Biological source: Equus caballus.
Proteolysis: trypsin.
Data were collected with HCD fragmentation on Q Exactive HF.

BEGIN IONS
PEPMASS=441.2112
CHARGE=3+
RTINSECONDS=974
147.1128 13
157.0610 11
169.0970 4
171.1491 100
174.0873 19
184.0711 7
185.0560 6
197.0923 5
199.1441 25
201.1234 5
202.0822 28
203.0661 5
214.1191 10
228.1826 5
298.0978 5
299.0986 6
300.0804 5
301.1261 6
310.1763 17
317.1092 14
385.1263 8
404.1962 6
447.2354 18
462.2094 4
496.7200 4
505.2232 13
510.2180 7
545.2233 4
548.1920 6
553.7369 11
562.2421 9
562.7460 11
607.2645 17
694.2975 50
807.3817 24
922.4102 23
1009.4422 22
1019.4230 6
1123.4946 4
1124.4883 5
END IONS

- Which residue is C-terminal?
  Lysine, symbol K.

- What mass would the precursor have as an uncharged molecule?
  First m/z − 1.00728, then × 3: 1320.612 Da.

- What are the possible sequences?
  VVNSDLSC(cam)HYK
Confidence in the match: 0.99

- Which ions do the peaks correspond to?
  147.1128 (y(1)), 171.1491 (a(2)), 174.0873 (int. NS-CO), 184.0711 (int. NS-H2O), 185.0560 (int. SD-H2O), 199.1441 (b(2)), 201.1234 (int. LS), 202.0822 (int. NS), 203.0661 (int. SD), 214.1191 (int. VN), 298.0978 (int. C(cam)H), 299.0986 (int. NSD-H2O), 310.1763 (y(2)), 317.1092 (int. NSD), 385.1263 (int. SC(cam)H), 404.1962 (y(6)++), 447.2354 (y(3)), 505.2232 (y(8)++), 548.1920 (int. SC(cam)HY), 553.7369 (y(9)-NH3++), 562.2421 (y(9)++), 562.7460 (y(9)++ 13C), 607.2645 (y(4)), 694.2975 (y(5)), 807.3817 (y(6)), 922.4102 (y(7)), 1009.4422 (y(8))

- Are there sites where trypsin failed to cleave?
  Missed sites: 0.

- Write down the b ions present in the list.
  b2.

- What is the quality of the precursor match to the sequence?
  Calculated m/z 441.2117 implies an error of -1.1 ppm.